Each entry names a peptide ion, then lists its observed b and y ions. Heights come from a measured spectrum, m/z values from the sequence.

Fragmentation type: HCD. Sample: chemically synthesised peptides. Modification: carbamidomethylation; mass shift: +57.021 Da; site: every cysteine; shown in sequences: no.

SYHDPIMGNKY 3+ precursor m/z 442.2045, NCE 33
<peaks>
182.081 → 8 y1
251.103 → 2 b2
252.098 → 14 b4++
300.624 → 6 b5++
306.644 → 3 y5++
310.176 → 33 y2
388.162 → 24 b3
424.219 → 8 y3
481.241 → 47 y4
503.188 → 100 b4
600.241 → 51 b5
612.281 → 54 y5
713.325 → 21 b6
822.418 → 1 y7
</peaks>

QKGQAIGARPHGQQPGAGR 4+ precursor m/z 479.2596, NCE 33
<peaks>
175.119 → 4 y1
229.130 → 24 y5++
232.140 → 4 y2
303.178 → 5 y3
360.199 → 24 y4
401.223 → 10 b12+++
443.909 → 15 b13+++
457.252 → 100 y5
467.920 → 2 y14+++
553.292 → 2 y17+++
585.310 → 8 y6
595.991 → 4 y18+++
601.331 → 10 b12++
644.835 → 32 y13++
665.360 → 7 b13++
701.377 → 13 y14++
729.390 → 2 b14++
736.895 → 13 y15++
770.390 → 2 y8
893.483 → 3 y18++
1004.502 → 2 y10
</peaks>

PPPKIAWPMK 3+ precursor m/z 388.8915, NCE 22
<peaks>
147.113 → 9 y1
188.107 → 2 y3++
195.113 → 3 b2
210.634 → 1 b4++
267.176 → 5 b5++
278.153 → 2 y2
281.146 → 1 y4++
302.694 → 4 b6++
316.665 → 1 y5++
373.207 → 4 y6++
375.206 → 23 y3
395.734 → 11 b7++
420.261 → 9 b4
437.254 → 1 y7++
444.261 → 6 b8++
485.781 → 24 y8++
509.781 → 9 b9++
533.345 → 2 b5
534.307 → 100 y9++
561.285 → 10 y4
604.382 → 1 b6
632.323 → 12 y5
745.407 → 4 y6
790.461 → 2 b7
970.554 → 1 y8
</peaks>

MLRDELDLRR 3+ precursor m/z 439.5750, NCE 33
<peaks>
175.119 → 12 y1
222.656 → 100 y3++
280.169 → 1 y4++
336.711 → 5 y5++
401.233 → 6 b3
458.746 → 2 y7++
516.260 → 4 b4
571.803 → 1 b9++
645.302 → 6 b5
758.387 → 1 b6
873.413 → 26 b7
</peaks>

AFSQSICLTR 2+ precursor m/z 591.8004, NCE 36
<peaks>
175.119 → 21 y1
219.113 → 31 b2
276.167 → 12 y2
306.145 → 5 b3
389.251 → 13 y3
549.281 → 54 y4
662.365 → 37 y5
749.397 → 99 y6
877.456 → 31 y7
964.488 → 100 y8
</peaks>

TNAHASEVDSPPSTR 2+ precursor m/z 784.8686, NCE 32
<peaks>
175.119 → 8 y1
216.098 → 18 b2
287.135 → 5 b3
424.194 → 55 b4
460.251 → 5 y4
495.231 → 45 b5
557.304 → 47 y5
582.263 → 11 b6
641.805 → 45 y12++
644.336 → 97 y6
677.323 → 18 y13++
711.306 → 11 b7
759.363 → 26 y7
810.374 → 5 b8
858.432 → 26 y8
925.401 → 24 b9
987.474 → 34 y9
1074.506 → 100 y10
1145.543 → 95 y11
1282.602 → 16 y12
</peaks>